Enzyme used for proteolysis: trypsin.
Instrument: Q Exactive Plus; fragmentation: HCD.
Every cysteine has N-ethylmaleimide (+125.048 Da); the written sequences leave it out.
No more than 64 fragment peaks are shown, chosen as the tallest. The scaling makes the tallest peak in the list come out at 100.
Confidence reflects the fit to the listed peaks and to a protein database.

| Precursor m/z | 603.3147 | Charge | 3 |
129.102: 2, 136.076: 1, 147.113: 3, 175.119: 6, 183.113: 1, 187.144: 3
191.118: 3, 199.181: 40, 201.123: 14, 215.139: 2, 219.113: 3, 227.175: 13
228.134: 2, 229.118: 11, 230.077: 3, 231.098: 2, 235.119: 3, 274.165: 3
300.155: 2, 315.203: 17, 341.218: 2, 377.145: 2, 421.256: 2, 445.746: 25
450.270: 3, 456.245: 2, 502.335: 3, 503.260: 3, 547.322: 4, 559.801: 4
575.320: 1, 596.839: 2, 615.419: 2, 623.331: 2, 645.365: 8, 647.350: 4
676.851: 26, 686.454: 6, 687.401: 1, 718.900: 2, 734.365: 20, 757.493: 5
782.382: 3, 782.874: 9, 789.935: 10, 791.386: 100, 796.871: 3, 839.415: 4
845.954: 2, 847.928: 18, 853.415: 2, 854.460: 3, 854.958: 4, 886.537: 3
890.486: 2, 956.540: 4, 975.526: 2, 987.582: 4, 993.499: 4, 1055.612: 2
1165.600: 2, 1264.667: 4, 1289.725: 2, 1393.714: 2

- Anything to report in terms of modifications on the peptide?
  No modifications to list.

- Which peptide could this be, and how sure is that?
  * LLNDFSLDSRPEFVR (confidence 90%)

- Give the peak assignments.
  791.386  y13^2
199.181  a2
676.851  y11^2
445.746  y7^2
734.365  y12^2
847.928  y14^2
201.123  int SL
227.175  b2
782.874  y13-NH3^2
175.119  y1
559.801  y9^2
647.350  y5
839.415  y14-NH3^2
782.382  y13-H2O^2
503.260  y8^2
230.077  int ND
341.218  b3
421.256  y3
456.245  b4
377.145  int NDF
890.486  y7
228.134  int LN
183.113  int SL-H2O
Likely interfering peptide: VEAAFPHVSVDQLVPAK (3+), giving y1 147.113, b2 229.118, b3 300.155, y3 315.203, y9 956.540, y10 1055.612, y12 1289.725, b13 1393.714